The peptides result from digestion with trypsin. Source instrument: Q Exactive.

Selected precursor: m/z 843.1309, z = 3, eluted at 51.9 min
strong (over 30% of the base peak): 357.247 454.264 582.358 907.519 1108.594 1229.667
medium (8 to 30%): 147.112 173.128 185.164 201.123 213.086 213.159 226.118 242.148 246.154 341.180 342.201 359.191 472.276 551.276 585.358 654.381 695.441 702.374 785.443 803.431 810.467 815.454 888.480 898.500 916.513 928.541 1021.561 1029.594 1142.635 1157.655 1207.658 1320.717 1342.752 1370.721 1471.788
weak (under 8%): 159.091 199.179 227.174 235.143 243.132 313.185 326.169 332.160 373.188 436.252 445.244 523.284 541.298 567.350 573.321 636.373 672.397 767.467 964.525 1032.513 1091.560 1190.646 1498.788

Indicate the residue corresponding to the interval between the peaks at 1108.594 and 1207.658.
That is a gap of 99.064, so it matches valine (V) (residue mass 99.068).

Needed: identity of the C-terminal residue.
Lysine, K.

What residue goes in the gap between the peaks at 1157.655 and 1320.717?
Observed difference: 163.062. Matching residue: tyrosine (Y). Residue mass: 163.063.

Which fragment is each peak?
m/z 147.112: y1
m/z 173.128: a2
m/z 199.179: int LL-CO
m/z 201.123: b2
m/z 213.086: int PD
m/z 226.118: int PQ
m/z 227.174: int LL
m/z 242.148: int IQ
m/z 326.169: int PDL
m/z 332.160: int SLM
m/z 341.180: b4-H2O
m/z 357.247: y3
m/z 359.191: b4
m/z 373.188: int MIQ
m/z 436.252: int LPQP
m/z 445.244: int LSLM
m/z 454.264: y8^2+
m/z 472.276: b5
m/z 551.276: int PDLPQ
m/z 567.350: b6-H2O
m/z 582.358: y5
m/z 585.358: b6
m/z 654.381: b7-H2O
m/z 695.441: y6
m/z 767.467: b8-H2O
m/z 810.467: y7
m/z 898.500: b9-H2O
m/z 907.519: y8
m/z 916.513: b9
m/z 1021.561: y9
m/z 1029.594: b10
m/z 1091.560: y10-NH3
m/z 1108.594: y10
m/z 1157.655: b11
m/z 1190.646: y11-NH3
m/z 1207.658: y11
m/z 1320.717: b12
m/z 1370.721: y12
m/z 1498.788: y13

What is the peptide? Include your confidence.
#1 ISGTLLSLMIQYVSNPDLPQPLK | 99%

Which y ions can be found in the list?
y1, y3, y5, y6, y7, y8, y9, y10, y11, y12 and y13.

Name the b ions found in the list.
b2, b4, b5, b6, b9, b10, b11 and b12.

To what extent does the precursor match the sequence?
With a calculated m/z of 843.1329, the error comes to -2.3 ppm.

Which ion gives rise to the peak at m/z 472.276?
m/z 472.276 corresponds to b5, i.e. the first 5 residues (ISGTL), charge 1+.